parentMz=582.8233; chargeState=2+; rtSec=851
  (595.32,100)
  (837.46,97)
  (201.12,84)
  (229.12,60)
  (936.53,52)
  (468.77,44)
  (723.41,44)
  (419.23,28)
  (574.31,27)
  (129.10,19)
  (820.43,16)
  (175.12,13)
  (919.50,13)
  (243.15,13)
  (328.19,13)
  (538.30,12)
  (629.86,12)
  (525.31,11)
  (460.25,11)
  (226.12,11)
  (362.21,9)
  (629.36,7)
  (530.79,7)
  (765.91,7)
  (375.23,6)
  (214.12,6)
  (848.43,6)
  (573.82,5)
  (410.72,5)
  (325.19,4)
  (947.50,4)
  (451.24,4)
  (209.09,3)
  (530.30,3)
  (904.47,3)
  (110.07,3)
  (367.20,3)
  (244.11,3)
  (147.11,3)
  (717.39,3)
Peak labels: 175.12 -> y1; 375.23 -> y3; 538.30 -> y4; 595.32 -> y5; 723.41 -> y6; 362.21 -> y6^2; 837.46 -> y7; 419.23 -> y7^2; 936.53 -> y8; 468.77 -> y8^2; 525.31 -> y9^2; 229.12 -> b2; 328.19 -> b3; 820.43 -> y7-17; 410.72 -> y7-17^2; 919.50 -> y8-17; 460.25 -> y8-17^2; 201.12 -> a2; 573.82 -> parent-18^2; 574.31 -> parent-17^2; 214.12 -> int. VN; 243.15 -> int. NK
Interpretation: DIVNKGYTVR (near certain)
Modifications: none | Cleavages seen: 8 of 9 | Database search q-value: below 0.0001 | From protein: ParB-like partition protein (Amuc_0133, B2ULT3) | Protein positions: 207-216 | Protein's organism: Akkermansia muciniphila | Order not shown by the fragments: T8-V9

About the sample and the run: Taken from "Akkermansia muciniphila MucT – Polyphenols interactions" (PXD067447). Taxon: Akkermansia muciniphila ATCC BAA-835. Sample details: strain: MucT (ATCC BAA-835); material: cells; medium: basal medium; treatment: vehicle control; time: 12 h. Enzyme: trypsin. Which instrument and fragmentation? Orbitrap Exploris 480 and HCD.